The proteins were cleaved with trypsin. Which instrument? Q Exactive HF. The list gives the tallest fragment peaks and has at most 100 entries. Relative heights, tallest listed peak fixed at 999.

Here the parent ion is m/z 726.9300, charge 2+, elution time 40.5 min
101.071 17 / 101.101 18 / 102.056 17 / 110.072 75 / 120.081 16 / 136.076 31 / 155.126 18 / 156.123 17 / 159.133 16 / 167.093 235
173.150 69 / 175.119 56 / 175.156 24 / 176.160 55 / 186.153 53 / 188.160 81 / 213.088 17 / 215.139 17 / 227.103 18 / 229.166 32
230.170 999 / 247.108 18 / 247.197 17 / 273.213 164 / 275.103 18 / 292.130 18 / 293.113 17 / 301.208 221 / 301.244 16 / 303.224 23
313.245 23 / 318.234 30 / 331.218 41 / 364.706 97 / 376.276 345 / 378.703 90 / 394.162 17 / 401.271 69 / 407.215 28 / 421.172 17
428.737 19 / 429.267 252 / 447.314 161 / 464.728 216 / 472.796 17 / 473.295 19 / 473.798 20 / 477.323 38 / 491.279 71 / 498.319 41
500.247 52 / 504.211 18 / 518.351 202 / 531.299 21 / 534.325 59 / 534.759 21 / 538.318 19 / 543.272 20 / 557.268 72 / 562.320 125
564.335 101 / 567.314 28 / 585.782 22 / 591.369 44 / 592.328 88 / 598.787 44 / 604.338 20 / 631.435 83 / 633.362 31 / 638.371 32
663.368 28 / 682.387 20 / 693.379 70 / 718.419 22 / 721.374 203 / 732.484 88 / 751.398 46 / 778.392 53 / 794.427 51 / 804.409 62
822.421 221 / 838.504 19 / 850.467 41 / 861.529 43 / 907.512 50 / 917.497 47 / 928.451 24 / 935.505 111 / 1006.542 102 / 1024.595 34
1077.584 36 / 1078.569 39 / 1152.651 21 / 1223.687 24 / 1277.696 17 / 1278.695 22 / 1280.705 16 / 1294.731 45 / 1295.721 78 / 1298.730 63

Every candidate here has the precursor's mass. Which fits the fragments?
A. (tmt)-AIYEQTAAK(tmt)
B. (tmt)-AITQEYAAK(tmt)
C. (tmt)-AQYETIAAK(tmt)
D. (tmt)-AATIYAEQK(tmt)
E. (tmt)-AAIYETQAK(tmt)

Option C: (tmt)-AQYETIAAK(tmt). How many b and y ions does each candidate match? 8 for A, 8 for B, 16 for C, 5 for D and 6 for E.

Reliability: 99%
Explained peaks: 101.071 is immonium Q, 102.056 is immonium E, 136.076 is immonium Y, 230.170 is cleaved tag, 273.213 is a1, 301.208 is b1, 376.276 is y1, 394.162 is internal YET, 401.271 is a2, 421.172 is internal QYE, 429.267 is b2, 447.314 is y2, 518.351 is y3, 564.335 is a3, 592.328 is b3, 631.435 is y4, 693.379 is a4, 718.419 is parent-NH3^2, 721.374 is b4, 732.484 is y5, 794.427 is a5, 804.409 is b5-H2O, 822.421 is b5, 861.529 is y6, 907.512 is a6, 917.497 is b6-H2O, 935.505 is b6, 1006.542 is b7, 1024.595 is y7, 1077.584 is b8, 1152.651 is y8